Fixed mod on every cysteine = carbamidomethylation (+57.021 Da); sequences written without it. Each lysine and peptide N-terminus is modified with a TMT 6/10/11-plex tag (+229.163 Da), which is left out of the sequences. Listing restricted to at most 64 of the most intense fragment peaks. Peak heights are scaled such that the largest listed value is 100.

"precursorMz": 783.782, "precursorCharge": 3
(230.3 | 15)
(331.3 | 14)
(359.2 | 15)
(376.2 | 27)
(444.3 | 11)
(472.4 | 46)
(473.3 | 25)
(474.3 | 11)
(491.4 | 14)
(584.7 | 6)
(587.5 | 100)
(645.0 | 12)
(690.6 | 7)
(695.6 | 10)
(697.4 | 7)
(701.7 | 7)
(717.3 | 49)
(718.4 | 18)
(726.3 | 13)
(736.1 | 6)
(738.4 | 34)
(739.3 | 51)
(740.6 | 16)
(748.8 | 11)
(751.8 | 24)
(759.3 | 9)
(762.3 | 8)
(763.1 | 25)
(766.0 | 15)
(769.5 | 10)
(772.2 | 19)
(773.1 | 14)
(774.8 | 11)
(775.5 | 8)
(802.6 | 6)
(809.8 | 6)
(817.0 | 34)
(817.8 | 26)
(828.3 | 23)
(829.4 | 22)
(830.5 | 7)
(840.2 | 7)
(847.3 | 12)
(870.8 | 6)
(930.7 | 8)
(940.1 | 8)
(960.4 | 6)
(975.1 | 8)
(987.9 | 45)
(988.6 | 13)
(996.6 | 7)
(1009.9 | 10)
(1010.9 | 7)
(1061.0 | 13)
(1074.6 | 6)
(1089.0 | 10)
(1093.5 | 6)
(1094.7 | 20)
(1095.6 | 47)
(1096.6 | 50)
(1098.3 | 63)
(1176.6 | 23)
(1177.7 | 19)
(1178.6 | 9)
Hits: {"TATCLALTDVKPEDK": "99%"}
PTMs: only the fixed ones; Elemental formula: C94[13C]12H180N21[15N]3O32S; Share of listed intensity explained: 37%; Protein match: 60S ribosomal protein L7a (PAPYR_7921, Q3SAE0); Taxon: Paratrimastix pyriformis
Marked peaks: b1 = 331.3 | y1-NH3 or y4^2+ = 359.2 | y1 = 376.2 | y2 = 491.4 | y6^2+ = 587.5 | y7^2+ = 645.0 | y8^2+ = 695.6 | y4 = 717.3 | y4 isotope = 718.4 | y9^2+ = 751.8 | b11^2+ = 817.0 | b6 = 847.3 | b7 = 960.4 | b14^2+ = 987.9 | y14^2+ = 1009.9 | y5 = 1074.6 | b9 = 1176.6 | b9 isotope = 1177.7

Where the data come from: Material from Paratrimastix pyriformis was analysed. Conditions of this sample: material: cells; tmt channels: differential centrifugation subcellular fractions (LOPIT). enzyme=trypsin. How were the spectra acquired? On Orbitrap Fusion, using CID. Fragment tolerance: 0.5 m/z.